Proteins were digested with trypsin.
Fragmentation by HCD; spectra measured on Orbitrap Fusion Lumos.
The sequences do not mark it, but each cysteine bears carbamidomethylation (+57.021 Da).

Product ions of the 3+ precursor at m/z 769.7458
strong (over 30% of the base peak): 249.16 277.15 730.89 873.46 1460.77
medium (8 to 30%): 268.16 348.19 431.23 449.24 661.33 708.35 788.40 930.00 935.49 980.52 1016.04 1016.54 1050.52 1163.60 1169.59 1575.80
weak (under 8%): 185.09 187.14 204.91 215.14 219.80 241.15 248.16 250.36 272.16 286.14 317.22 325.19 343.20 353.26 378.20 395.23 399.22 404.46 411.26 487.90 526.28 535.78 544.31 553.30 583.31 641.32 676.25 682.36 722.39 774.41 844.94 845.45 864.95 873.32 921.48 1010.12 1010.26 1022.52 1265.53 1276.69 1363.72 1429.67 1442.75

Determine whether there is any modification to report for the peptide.
No modification to report.

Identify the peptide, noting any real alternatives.
YLATLGIDPSILDARPSEFTK
Estimated probability: 0.99

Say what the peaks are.
y13^2 at 730.89 | a2 at 249.16 | y16^2 at 873.46 | b2 at 277.15 | y13 at 1460.77 | y8 at 935.49 | y10 at 1163.60 | y19^2 13C at 1016.54 | y14 at 1575.80 | y14^2 at 788.40 | y17^2 at 930.00 | b4-H2O at 431.23 | y18^2 at 980.52 | y19^2 at 1016.04 | b3 at 348.19 | y6 at 708.35 | y9 at 1050.52 | b4 at 449.24 | internal-TL-CO at 187.14 | y17-NH3^2 at 921.48 | internal-ATLG at 343.20 | internal-LGID at 399.22 | y12 at 1363.72 | y11 at 1276.69 | y2 at 248.16 | internal-TL at 215.14 | y13-H2O at 1442.75 | y15^2 13C at 845.45 | internal-TLG at 272.16 | internal-GID at 286.14 | b5-H2O at 544.31 | internal-PSILD at 526.28 | y15^2 at 844.94 | internal-PSIL at 411.26 | y3-NH3 at 378.20 | y12^2 at 682.36 | y3 at 395.23 | internal-PS at 185.09
Likely co-fragmented peptide: AEGIFTFLPSSQSR (2+, m/z 770.39): y6 at 661.33 | y7 at 774.41 | y9 at 1022.52 | y10 at 1169.59